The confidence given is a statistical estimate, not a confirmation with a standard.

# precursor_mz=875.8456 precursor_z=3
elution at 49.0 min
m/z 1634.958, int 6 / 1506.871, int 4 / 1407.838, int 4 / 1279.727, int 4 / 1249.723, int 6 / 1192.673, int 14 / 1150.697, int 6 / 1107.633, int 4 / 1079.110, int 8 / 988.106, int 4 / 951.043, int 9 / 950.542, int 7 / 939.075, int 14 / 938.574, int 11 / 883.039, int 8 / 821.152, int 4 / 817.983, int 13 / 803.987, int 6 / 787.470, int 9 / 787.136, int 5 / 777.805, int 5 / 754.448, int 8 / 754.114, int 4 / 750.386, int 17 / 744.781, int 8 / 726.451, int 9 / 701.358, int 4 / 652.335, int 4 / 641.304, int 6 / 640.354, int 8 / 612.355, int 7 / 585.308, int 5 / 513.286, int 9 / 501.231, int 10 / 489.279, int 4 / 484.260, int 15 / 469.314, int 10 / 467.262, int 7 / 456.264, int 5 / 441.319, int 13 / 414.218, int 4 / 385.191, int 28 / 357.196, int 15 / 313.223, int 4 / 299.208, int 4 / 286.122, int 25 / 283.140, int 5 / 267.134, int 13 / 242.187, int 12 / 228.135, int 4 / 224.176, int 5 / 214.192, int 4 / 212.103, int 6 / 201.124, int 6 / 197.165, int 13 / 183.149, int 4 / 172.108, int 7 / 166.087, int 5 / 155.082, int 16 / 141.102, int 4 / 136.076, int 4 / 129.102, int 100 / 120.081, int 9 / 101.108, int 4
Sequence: KIGGIGTVPVGRVETGILKPGMVVTF
Match confidence: 90%
Mods: none | Precursor error: +2.4 ppm | Termini: one end was not made by the enzyme | Residues the ladder does not order: K1-I2, G4-I5, G6-V8, P9-I17, L18-K19, P20-V24
Identified fragments: 101.108 [a(1)]; 120.081 [immonium F]; 141.102 [b(3)-H2O^2]; 166.087 [y(1)]; 214.192 [a(2)]; 224.176 [b(2)-H2O]; 228.135 [internal-IGG]; 242.187 [b(2)]; 267.134 [y(2)]; 286.122 [internal-PGM]; 299.208 [b(3)]; 385.191 [internal-PGMV]; 414.218 [internal-KPGM]; 441.319 [a(5)]; 469.314 [b(5)]; 484.260 [internal-PGMVV]; 585.308 [internal-PGMVVT]; 726.451 [b(8)]; 750.386 [y(7)]; 817.983 [b(17)^2]; 938.574 [b(19)^2]; 939.075 [b(19)^2 M+1]; 950.542 [y(18)^2]; 951.043 [y(18)^2 M+1]; 1079.110 [y(21)^2]; 1192.673 [y(24)^2]; 1634.958 [b(17)]

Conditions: Sample from Macrostomum lignano. The protease here was Lys-N. MS2 spectra: HCD, acquired on Q Exactive.